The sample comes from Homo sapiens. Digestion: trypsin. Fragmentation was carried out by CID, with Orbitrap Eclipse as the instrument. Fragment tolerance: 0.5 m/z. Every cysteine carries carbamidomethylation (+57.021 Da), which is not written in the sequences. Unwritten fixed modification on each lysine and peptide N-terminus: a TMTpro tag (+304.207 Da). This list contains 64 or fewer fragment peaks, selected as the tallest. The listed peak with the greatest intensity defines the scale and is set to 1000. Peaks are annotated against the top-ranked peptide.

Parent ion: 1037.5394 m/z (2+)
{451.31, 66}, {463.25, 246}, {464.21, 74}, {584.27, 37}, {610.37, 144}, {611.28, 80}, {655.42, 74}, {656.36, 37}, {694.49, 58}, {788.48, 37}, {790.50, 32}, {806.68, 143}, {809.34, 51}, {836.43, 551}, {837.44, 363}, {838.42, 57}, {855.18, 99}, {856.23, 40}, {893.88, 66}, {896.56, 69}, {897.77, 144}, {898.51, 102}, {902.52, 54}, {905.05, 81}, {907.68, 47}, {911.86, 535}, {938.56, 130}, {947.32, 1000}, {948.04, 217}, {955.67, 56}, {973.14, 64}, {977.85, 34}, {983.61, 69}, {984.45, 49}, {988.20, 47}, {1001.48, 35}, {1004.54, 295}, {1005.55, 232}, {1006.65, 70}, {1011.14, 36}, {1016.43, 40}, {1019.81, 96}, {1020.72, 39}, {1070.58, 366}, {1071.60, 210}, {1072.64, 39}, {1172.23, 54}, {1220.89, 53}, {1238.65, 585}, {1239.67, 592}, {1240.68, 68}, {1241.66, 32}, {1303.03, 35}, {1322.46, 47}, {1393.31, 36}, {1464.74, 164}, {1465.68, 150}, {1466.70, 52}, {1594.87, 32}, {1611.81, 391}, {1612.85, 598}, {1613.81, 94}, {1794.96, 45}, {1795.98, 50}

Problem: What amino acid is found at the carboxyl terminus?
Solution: Y, tyrosine.

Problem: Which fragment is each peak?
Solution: 463.25 y4 | 610.37 y5 +F | 836.43 y7 +PE | 1004.54 y9 +PA | 694.49 b3 +YIL | 896.56 b5 +SD | 983.61 b6 +S | 1070.58 b7 +S | 1238.65 b9 +PA | 1464.74 b11 +PE | 1611.81 b12 +F | 955.67 a6 | 464.21 y4 13C | 837.44 y7 13C | 984.45 b6 13C | 1005.55 y9 13C | 1071.60 b7 13C | 1465.68 b11 13C

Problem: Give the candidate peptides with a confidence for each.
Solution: YILSDSSPAPEFPLAY, 0.99

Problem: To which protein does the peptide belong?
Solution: Carnitine O-palmitoyltransferase 2, mitochondrial (CPT2, P23786), residues 275 to 290.